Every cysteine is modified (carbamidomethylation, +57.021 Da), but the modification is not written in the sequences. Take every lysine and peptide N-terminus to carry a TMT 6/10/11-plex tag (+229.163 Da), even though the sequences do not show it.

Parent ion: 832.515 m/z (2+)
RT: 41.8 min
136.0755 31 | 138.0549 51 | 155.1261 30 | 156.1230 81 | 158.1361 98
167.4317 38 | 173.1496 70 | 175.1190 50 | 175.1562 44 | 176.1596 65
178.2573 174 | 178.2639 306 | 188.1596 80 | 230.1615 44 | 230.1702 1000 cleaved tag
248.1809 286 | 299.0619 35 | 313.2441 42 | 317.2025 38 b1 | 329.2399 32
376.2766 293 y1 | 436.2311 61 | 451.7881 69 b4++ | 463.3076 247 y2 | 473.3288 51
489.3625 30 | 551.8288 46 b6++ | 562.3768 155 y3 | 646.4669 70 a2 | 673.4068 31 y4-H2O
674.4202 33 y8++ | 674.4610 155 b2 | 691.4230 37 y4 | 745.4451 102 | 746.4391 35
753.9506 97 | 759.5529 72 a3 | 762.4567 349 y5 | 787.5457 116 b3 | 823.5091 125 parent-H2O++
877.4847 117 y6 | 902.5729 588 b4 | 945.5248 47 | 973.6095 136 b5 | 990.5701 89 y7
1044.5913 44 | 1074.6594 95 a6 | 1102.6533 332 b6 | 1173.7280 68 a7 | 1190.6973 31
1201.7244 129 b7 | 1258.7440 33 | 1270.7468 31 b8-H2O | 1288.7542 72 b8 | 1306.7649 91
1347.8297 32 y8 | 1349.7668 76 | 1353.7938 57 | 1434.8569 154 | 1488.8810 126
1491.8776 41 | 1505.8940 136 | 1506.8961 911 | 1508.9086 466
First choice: SKLDAEVSK
Assignment confidence: confident, 99%
Not ruled out: none close
Explained intensity: 52%; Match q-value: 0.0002; Species: Cricetulus griseus; Order not fixed by the main ion series: none

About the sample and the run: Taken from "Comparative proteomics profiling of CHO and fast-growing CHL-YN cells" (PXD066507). Source species: Cricetulus griseus. Experimental condition: tmt channels: CHO-K1-IgG cells, CHL-YN-IgG cells, lung tissue (triplicates); fraction: 12. Proteolysis was carried out with trypsin. The peptide ions were fragmented by HCD; the mass spectrometer was Orbitrap Fusion Lumos.